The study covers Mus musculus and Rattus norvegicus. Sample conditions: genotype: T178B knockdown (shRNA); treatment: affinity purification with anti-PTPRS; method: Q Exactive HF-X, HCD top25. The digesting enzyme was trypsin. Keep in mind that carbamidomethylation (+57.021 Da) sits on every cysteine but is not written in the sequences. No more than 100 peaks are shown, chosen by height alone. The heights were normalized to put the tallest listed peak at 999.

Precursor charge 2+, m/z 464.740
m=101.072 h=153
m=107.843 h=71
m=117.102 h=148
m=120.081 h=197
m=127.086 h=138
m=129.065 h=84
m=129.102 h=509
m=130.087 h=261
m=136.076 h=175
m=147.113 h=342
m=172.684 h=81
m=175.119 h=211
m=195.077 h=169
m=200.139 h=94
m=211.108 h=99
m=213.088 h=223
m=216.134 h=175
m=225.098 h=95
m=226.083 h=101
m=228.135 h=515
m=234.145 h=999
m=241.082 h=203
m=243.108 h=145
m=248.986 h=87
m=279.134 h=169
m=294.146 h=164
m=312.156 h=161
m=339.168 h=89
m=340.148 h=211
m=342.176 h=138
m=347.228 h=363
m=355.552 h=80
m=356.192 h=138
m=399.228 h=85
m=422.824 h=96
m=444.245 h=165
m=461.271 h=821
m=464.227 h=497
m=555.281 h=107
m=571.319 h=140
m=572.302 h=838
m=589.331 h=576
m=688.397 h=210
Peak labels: y1 +K = 147.113, y2 +S = 234.145, y3 +L = 347.228, y4 +N = 461.271, y5 +Q = 589.331, y6 +V = 688.397, b2 +[Gln->pyro-Glu]-QE = 241.082, b3 +V = 340.148, y1-H2O = 129.102, y1-NH3 = 130.087, y2-H2O = 216.134, y4-NH3 = 444.245, y5-H2O = 571.319, y5-NH3 = 572.302, a2 = 213.088, a3 = 312.156, internal-VQ-CO = 200.139, internal-VQ = 228.135, internal-QN = 243.108, internal-VQN = 342.176, internal-QNL = 356.192, Imm-Q = 101.072
Suggested sequence: [Gln->pyro-Glu]-QEVQNLSK - 99%
Modifications: cyclisation to pyroglutamate on the N-terminus
Calculated monoisotopic mass: 927.4662 Da
Intensity explained: 71%
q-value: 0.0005
Protein: Dihydropyrimidinase-related protein 3 (Dpysl3, Q62952)
Position in protein: 150-157
Taxon: Rattus norvegicus